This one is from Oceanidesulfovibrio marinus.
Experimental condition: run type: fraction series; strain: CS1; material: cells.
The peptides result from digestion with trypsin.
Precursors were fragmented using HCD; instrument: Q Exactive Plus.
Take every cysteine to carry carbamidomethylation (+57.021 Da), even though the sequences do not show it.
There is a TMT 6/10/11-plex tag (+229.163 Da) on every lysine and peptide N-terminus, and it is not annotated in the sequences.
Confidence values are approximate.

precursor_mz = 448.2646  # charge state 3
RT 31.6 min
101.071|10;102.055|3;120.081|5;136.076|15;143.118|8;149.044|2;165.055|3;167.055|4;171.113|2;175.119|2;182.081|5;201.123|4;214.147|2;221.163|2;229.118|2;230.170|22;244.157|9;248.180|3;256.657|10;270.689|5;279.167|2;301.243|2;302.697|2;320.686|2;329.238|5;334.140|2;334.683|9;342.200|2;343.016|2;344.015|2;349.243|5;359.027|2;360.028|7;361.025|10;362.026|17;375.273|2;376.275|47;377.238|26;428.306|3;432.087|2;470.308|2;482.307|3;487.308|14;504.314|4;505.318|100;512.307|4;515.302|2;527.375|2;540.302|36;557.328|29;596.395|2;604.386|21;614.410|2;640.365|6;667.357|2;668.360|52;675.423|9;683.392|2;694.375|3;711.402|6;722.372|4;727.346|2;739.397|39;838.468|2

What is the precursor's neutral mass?
The value is 1341.772 Da, the product of (m/z − 1.00728) and 3.

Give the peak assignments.
376.275,y1
505.318,y2
604.386,y3
302.697,y3++
675.423,y4
377.238,b1
540.302,b2
668.360,b3
739.397,b4
838.468,b5
487.308,y2-H2O
244.157,y2-H2O++
722.372,b4-NH3
349.243,a1
512.307,a2
640.365,a3
711.402,a4
143.118,int AV-CO
171.113,int AV
201.123,int VE-CO
229.118,int VE
101.071,immonium Q
102.055,immonium E
120.081,immonium F
136.076,immonium Y
230.170,tag ion

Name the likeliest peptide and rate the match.
FYQAVEK, probability 99%

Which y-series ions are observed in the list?
y1, y2, y3 and y4.

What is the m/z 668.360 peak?
The ion b3 accounts for m/z 668.360: the first 3 residues (FYQ), charge 1+.

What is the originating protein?
DUF1737 domain-containing protein (DQK91_21050, A0A6P1ZC29), residues 57 to 63.